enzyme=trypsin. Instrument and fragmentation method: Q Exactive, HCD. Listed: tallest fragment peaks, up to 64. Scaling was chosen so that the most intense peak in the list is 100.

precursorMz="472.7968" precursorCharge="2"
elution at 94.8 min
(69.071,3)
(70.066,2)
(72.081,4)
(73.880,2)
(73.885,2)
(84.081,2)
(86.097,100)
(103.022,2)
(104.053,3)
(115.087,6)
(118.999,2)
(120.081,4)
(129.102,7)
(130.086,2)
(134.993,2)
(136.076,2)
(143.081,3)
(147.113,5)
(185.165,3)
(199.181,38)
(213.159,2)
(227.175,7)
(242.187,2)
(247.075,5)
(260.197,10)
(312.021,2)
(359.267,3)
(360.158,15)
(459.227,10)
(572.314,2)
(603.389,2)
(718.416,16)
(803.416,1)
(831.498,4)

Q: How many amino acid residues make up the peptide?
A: The peptide is 8 residues long.

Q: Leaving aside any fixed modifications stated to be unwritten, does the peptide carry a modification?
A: No, nothing to report.

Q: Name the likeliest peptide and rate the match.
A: IIDMLVIK
Probability: 0.99

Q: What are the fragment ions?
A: 147.11 is y1, 260.20 is y2, 359.27 is y3, 603.39 is y5, 718.42 is y6, 831.50 is y7, 227.18 is b2, 129.10 is y1-H2O, 130.09 is y1-NH3, 242.19 is y2-H2O, 199.18 is a2, 185.17 is int(LV-CO), 213.16 is int(LV), 247.08 is int(DM), 360.16 is int(IDM), 459.23 is int(DMLV), 72.08 is imm(V), 84.08 is imm(K-NH3), 86.10 is imm(L/I), 104.05 is imm(M)

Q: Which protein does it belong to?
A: NADH dehydrogenase [ubiquinone] 1 alpha subcomplex subunit 6 (NEMVEDRAFT_v1g193830, A7SUW1), residues 76 to 83.